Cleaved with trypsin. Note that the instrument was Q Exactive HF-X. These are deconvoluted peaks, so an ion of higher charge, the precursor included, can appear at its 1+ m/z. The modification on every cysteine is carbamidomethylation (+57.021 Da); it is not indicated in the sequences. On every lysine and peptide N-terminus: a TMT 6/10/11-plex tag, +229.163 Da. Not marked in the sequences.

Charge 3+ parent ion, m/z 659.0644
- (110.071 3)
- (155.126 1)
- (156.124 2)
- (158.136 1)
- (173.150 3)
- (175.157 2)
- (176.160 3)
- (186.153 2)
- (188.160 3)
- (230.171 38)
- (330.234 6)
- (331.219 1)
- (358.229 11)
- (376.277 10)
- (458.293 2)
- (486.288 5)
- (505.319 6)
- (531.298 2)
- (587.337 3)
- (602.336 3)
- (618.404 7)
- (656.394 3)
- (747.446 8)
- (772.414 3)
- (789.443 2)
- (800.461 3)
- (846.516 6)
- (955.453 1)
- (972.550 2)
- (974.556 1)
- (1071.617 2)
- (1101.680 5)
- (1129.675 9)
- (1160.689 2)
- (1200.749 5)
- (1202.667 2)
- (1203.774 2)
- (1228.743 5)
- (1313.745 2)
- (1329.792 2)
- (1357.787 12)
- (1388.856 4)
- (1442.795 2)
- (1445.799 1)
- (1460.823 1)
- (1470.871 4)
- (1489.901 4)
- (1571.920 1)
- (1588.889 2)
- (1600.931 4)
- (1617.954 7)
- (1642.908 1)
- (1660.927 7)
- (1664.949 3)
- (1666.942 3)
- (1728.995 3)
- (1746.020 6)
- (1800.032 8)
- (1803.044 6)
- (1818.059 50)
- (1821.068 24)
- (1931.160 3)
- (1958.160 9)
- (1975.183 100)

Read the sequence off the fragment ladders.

A precursor at m/z 659.0644 with charge 3+ means a neutral mass of 1974.171 Da.

y series | from C-terminus | start H2O + H+ (19.018):
y1 376.277: +357.259 = K(+229.16)
y2 505.319: +129.042 = E
y3 618.404: +113.085 = L/I
y4 747.446: +129.042 = E
y5 846.516: +99.070 = V
y6 1203.774: +357.258 = K(+229.16)
y8 1388.856: +185.082 = a gap that fits A + N, or G + Q (order open)
y9 1489.901: +101.045 = T
y10 1617.954: +128.053 = Q
Step from the last y ion to MH+: 357.22 = Q with the terminal +229.16

Start at 1.007 (a proton) and follow the b series from the N-terminus:
b1 358.229: +357.222 = Q with the terminal +229.16
b2 486.288: +128.059 = Q
b3 587.337: +101.049 = T
b5 772.414: +185.077 = a gap that fits A + N, or G + Q (order open)
b6 1129.675: +357.261 = K(+229.16)
b7 1228.743: +99.068 = V
b8 1357.787: +129.044 = E
b9 1470.871: +113.084 = L/I
The gap from the last b ion to the whole peptide (MH+, less water) is 486.30, which corresponds to a gap that fits E + K(+229.16) (order open)

Result: QQT<185.077>KVELEK, incomplete where a mass is shown. L = Leu or Ile.

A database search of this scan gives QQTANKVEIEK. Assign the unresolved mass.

AN weighs 185.080, for the gap of 185.077.
Calculated mass 1974.172 Da; observed 1974.171 Da.

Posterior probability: 99%
Explained peaks:
intact tag 230.171
a1 330.234
b1 358.229
y1 376.277
a2 458.293
b2 486.288
y2 505.319
b3 587.337
y3 618.404
y4 747.446
b5 772.414
b10++ 800.461
y5 846.516
a6 1101.680
b6 1129.675
a7 1200.749
y6 1203.774
b7 1228.743
a8 1329.792
b8 1357.787
y8 1388.856
b9 1470.871
y9 1489.901
y10-NH3 1600.931
y10 1617.954
parent 1975.183